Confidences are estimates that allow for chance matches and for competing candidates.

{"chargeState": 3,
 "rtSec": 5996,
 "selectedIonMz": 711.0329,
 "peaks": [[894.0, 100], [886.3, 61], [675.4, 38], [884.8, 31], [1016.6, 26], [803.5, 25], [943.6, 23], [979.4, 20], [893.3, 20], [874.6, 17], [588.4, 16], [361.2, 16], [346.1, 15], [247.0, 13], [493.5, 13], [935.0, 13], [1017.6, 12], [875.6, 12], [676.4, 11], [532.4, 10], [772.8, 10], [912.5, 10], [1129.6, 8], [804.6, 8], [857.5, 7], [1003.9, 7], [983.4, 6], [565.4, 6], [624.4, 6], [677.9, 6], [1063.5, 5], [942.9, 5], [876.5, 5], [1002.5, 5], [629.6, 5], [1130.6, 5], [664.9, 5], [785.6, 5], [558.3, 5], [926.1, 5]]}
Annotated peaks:
247.0: b2
346.1: b3
361.2: y2
558.3: y9²⁺
565.4: b10²⁺
588.4: y4
629.6: b11²⁺
664.9: b12²⁺
675.4: y5
676.4: y5 isotope
772.8: b14²⁺
803.5: y6
804.6: y6 isotope
857.5: y7-NH3
874.6: y7
875.6: y7 isotope
884.8: y15-H2O²⁺ or y15-NH3²⁺
886.3: b16²⁺
893.3: y15²⁺
942.9: y16²⁺
979.4: b17²⁺
1002.5: y8
1016.6: y17²⁺ or b9
1129.6: b10
1130.6: b10 isotope
Suggested sequence: VFVPTDDELLQAQSNLWR
Certainty: 0.99
Theoretical neutral mass: 2130.0746 Da; Error: +1.1 ppm; Share of listed intensity explained: 63%; Backbone bonds with an ion: 10 of 17; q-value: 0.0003; Protein: O-methyltransferase domain-containing protein (LOC123128976, A0A3B6NXM6); Protein positions: 8-25; Neutral mass: 2130.077 Da; Order not shown by the fragments: V1-F2, P4-L9, N15-L16

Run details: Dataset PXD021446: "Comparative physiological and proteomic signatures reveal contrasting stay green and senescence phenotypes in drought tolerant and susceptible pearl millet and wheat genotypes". Species listed for the study: Triticum aestivum and [Pennisetum] glaucum subsp. monodii. Conditions of this sample: extract: total protein, SDS-PAGE pre-fractionated, in-gel tryptic digest. The digestion used trypsin. The peptide ions were fragmented by CID; the mass spectrometer was LTQ Orbitrap Elite. Fragment tolerance: 0.5 m/z.